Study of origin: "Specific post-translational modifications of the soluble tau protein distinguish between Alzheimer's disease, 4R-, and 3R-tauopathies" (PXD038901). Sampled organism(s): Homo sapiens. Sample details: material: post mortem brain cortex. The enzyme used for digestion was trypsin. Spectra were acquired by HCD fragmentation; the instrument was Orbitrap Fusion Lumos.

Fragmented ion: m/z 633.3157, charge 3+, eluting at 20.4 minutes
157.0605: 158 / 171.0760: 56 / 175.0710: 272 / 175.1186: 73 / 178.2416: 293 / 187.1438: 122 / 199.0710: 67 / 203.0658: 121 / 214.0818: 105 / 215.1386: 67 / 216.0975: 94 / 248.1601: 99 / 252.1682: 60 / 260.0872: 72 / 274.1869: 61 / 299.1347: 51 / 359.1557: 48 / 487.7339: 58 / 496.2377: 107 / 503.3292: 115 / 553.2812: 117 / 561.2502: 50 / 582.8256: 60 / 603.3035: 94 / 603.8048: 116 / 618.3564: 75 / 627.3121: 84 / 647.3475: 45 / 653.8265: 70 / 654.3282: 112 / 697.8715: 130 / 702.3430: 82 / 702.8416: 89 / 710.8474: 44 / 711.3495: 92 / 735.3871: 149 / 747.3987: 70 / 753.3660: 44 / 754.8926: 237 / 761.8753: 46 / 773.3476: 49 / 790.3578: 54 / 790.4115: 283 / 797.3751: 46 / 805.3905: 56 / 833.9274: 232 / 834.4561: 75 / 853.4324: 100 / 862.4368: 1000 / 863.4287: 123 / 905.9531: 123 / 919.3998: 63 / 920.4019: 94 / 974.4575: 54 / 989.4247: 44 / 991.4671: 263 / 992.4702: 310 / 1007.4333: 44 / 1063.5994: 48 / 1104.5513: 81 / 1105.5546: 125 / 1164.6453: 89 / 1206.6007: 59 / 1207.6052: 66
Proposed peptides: {"SSGSANTETTKVTGSLETK": 0.99}
Modifications: none; Calculated monoisotopic mass: 1896.9276 Da; Backbone bonds with an ion: 12 of 18; Peptide ends: one end was not made by the enzyme
Annotated peaks: 157.06 (b2-H2O), 175.07 (b2), 214.08 (b3-H2O), 216.10 (internal-NT), 248.16 (y2), 582.83 (y11²⁺), 627.31 (parent-H2O³⁺), 647.35 (y12²⁺), 697.87 (y13²⁺), 735.39 (y7), 754.89 (y14²⁺), 790.41 (y15²⁺), 833.93 (y16²⁺), 834.46 (y8), 853.43 (y17-H2O²⁺), 862.44 (y17²⁺), 905.95 (y18²⁺), 1063.60 (y10), 1164.65 (y11)